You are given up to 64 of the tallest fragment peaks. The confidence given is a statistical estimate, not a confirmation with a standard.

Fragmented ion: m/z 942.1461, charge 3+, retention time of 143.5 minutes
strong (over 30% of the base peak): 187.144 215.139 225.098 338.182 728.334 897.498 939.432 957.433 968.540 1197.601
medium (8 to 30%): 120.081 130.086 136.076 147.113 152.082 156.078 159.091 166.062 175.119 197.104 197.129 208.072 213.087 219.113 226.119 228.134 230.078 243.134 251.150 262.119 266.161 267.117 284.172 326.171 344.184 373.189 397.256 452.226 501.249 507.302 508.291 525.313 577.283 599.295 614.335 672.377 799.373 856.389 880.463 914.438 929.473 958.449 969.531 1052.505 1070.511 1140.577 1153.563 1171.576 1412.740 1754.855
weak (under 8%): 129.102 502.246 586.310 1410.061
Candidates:
1) SHINFEAGTITIETLGGDAPQFQLHK | almost certain, 99%
Modifications: none | Elemental formula: C126H194N34O40 | Calculated monoisotopic mass: 2823.4192 Da | Error: -1.0 ppm | Cleavages seen: 19 of 25 | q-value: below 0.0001 | Protein match: peptidoglycan lytic exotransglycosylase (mltC, B4EUQ6) | Observed mass: 2823.416 Da | Order not fixed by the main ion series: S1-H2, I12-L15, G17-D18, P20-Q21
Peak assignments:
  120.081 immonium F
  129.102 y1-H2O
  130.086 y1-NH3
  147.113 y1
  187.144 int TI-CO
  197.104 a2
  197.129 int TI-H2O
  215.139 int TI
  225.098 b2
  226.119 int PQ
  228.134 int IN
  230.078 int GGD
  243.134 int IE
  251.150 int HI
  262.119 int NF
  266.161 y2-H2O
  284.172 y2
  326.171 int TIE-H2O
  338.182 b3
  344.184 int TIE
  373.189 int PQF
  397.256 y3
  452.226 b4
  501.249 int PQFQ
  507.302 y4-H2O
  508.291 y4-NH3
  525.313 y4
  577.283 b11-H2O^2
  599.295 b5
  672.377 y5
  728.334 b6
  799.373 b7
  856.389 b8
  880.463 y7-NH3
  897.498 y7
  939.432 b9-H2O
  957.433 b9
  968.540 y8
  1052.505 b10-H2O
  1070.511 b10
  1140.577 y10
  1153.563 b11-H2O
  1171.576 b11
  1197.601 y11

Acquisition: The study covers Candida albicans and Proteus mirabilis HI4320. Sample details: strain: HI4320; medium: KBM cell culture medium; treatment: none (unconditioned medium); time: 5 h. The protease here was trypsin. Run on Q Exactive HF.